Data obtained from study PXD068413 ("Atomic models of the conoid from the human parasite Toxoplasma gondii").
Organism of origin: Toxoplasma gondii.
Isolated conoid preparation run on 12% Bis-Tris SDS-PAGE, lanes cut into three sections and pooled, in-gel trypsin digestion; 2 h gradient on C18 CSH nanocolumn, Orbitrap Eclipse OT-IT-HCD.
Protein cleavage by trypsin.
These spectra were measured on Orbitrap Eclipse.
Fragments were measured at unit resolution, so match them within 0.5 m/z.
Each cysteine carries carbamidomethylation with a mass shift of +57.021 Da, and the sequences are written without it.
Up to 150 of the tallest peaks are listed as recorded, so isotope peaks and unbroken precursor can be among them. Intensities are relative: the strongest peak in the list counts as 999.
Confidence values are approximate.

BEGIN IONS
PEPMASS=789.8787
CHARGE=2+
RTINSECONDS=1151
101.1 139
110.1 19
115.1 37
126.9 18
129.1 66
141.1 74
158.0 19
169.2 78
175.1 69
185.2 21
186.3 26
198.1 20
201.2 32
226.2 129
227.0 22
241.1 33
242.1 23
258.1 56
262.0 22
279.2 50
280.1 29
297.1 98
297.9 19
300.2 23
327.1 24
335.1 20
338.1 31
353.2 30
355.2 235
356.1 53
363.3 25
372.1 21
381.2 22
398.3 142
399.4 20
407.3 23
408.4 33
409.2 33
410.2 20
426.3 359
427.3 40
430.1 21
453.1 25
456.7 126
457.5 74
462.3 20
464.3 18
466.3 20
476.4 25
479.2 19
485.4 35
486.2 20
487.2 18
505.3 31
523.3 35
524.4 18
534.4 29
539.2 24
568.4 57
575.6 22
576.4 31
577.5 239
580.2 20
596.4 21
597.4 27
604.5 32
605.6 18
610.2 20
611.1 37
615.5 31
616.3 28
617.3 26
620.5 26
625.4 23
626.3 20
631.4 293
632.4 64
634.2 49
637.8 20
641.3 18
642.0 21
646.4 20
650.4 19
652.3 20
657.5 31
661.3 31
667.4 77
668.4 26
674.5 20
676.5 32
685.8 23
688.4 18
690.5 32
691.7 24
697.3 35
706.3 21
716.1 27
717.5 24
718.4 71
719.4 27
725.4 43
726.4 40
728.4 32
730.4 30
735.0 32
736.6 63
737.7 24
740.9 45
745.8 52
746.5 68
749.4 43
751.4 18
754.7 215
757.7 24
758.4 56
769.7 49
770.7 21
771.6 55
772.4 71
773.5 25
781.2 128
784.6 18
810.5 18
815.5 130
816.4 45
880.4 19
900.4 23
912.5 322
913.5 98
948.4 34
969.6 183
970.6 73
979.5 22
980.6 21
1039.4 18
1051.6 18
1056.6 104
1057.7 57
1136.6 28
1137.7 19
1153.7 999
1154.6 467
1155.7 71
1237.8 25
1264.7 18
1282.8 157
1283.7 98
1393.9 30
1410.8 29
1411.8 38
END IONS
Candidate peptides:
* APQEPSGPPSPGGGTSR, 99%
Modified residues: none | Molecular formula: C65H103N21O25 | Calculated mass: 1577.7434 Da | Protein match: Proteophosphoglycan ppg4, related (TGME49_224540, S8F0G0) | Residues: 2841-2857 | Organism: Toxoplasma gondii | Precursor neutral mass: 1577.743 Da
Peak assignments: 363.3 is y3 | 534.4 is y6 | 631.4 is y7 | 718.4 is y8 | 815.5 is y9 | 912.5 is y10 | 456.7 is y10++ | 969.6 is y11 | 1056.6 is y12 | 1153.7 is y13 | 577.5 is y13++ | 1282.8 is y14 | 1410.8 is y15 | 754.7 is y16++ | 169.2 is b2 | 297.1 is b3 | 426.3 is b4 | 523.3 is b5 | 667.4 is b7 | 948.4 is b10 | 1136.6 is y13-NH3 | 279.2 is b3-H2O | 409.2 is b4-NH3 | 505.3 is b5-H2O | 650.4 is b7-NH3 | 746.5 is b8-H2O | 141.1 is a2 | 398.3 is a4 | 781.2 is precursor-H2O++ | 427.3 is b4 13C | 632.4 is y7 13C | 668.4 is b7 13C | 719.4 is y8 13C | 816.4 is y9 13C | 913.5 is y10 13C | 970.6 is y11 13C | 1057.7 is y12 13C | 1137.7 is y13-NH3 13C | 1154.6 is y13 13C | 1283.7 is y14 13C